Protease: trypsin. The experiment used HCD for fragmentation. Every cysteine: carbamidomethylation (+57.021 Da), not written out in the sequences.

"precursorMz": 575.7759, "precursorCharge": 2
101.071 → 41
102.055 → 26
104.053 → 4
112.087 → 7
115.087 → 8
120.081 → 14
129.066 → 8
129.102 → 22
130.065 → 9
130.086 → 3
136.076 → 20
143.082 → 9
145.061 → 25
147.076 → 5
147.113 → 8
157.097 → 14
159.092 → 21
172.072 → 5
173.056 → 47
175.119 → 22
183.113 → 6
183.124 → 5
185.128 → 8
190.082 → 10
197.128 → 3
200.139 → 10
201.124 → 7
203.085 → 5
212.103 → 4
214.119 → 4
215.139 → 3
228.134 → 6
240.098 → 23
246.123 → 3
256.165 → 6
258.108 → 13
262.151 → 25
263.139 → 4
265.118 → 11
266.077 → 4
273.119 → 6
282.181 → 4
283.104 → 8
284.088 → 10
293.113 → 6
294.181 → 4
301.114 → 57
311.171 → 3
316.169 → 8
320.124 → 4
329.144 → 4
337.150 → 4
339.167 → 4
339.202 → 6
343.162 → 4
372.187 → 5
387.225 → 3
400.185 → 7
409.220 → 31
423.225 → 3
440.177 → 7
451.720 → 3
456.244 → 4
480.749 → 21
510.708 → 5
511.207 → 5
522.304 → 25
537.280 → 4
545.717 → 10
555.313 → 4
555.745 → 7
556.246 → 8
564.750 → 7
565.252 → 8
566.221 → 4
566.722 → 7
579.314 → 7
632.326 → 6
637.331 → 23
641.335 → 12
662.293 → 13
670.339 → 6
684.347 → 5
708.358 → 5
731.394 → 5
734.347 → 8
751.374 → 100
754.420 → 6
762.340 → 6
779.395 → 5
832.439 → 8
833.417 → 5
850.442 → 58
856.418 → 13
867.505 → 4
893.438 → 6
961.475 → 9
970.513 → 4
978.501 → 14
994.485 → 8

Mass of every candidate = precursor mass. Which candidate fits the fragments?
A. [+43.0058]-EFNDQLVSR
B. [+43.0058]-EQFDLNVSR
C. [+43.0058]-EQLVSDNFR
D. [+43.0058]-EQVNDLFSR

D - [+43.0058]-EQVNDLFSR.

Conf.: 99%
Peak labels: 101.071 immonium Q | 102.055 immonium E | 112.087 immonium R-NH3 | 120.081 immonium F | 145.061 a1 | 173.056 b1 | 175.119 y1 | 200.139 internal-QV-CO | 214.119 internal-VN | 228.134 internal-QV | 262.151 y2 | 273.119 a2 | 283.104 b2-H2O | 284.088 b2-NH3 | 301.114 b2 | 329.144 internal-VND | 343.162 internal-NDL | 372.187 a3 | 400.185 b3 | 409.220 y3 | 480.749 y8-H2O(2+) | 522.304 y4 | 637.331 y5 | 734.347 y6-NH3 | 751.374 y6 | 832.439 y7-H2O | 833.417 y7-NH3 | 850.442 y7 | 961.475 y8-NH3 | 978.501 y8